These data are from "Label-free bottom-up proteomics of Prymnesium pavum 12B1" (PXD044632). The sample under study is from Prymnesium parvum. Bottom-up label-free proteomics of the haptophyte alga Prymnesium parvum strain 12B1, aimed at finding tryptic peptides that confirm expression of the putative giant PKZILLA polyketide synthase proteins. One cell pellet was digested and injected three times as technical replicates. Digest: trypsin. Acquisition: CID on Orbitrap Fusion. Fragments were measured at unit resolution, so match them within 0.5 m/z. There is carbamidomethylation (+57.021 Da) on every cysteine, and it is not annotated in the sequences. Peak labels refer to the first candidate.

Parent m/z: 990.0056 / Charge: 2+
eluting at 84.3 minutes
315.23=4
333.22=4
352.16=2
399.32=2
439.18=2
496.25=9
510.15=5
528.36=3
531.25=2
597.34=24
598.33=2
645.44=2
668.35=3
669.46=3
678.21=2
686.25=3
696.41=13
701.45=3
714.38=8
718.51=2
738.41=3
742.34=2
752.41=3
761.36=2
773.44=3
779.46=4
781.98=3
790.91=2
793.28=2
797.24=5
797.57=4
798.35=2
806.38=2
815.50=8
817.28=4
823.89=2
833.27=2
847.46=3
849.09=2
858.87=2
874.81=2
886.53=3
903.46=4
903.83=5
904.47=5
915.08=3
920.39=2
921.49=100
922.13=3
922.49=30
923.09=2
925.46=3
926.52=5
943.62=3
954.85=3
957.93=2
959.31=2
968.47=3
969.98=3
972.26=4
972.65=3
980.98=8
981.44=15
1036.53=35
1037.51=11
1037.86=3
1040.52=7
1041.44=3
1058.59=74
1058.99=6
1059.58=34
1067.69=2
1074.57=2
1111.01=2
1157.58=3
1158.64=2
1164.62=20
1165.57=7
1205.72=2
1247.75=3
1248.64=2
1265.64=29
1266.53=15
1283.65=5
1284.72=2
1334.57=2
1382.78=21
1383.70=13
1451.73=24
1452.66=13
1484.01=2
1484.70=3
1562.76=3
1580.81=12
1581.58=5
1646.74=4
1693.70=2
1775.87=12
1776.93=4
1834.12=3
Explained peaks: 333.22 y3 +EGK, 496.25 y4 +Y, 597.34 y5 +T, 921.49 y8 +PQV, 1036.53 y9 +D, 1164.62 y10 +K, 1265.64 y11 +T, 1451.73 y12 +W, 1580.81 y13 +E, 790.91 y13^2+, 847.46 y14^2+ +L, 399.32 b4, 528.36 b5 +E, 714.38 b6 +W, 815.50 b7 +T, 943.62 b8 +K, 1058.59 b9 +D, 1283.65 b11 +PQ, 1382.78 b12 +V, 1646.74 b14 +TY, 1775.87 b15 +E, 315.23 y3-18, 806.38 y7-18, 903.46 y8-18, 1247.75 y11-18, 1562.76 y13-18, 797.57 b7-18, 925.46 b8-18, 926.52 b8-17, 1040.52 b9-18, 696.41 y6 or b6-18, 598.33 y5 13C, 1037.51 y9 13C, 1041.44 b9-18 13C, 1165.57 y10 13C, 1266.53 y11 13C, 1284.72 b11 13C, 1383.70 b12 13C, 1452.66 y12 13C, 1776.93 b15 13C
Likeliest peptide: ATILEWTKDPQVTYEGK
Match probability: 0.99
Calculated monoisotopic mass: 1978.0048 Da
Precursor error: -4.1 ppm
Matched intensity: 68%
Backbone bonds with an ion: 12 of 16
From protein: Nucleoside-diphosphate kinase (AB1Y20_013853, A0AB34IGK2)
Position in protein: 186-202
Precursor neutral mass: 1977.997 Da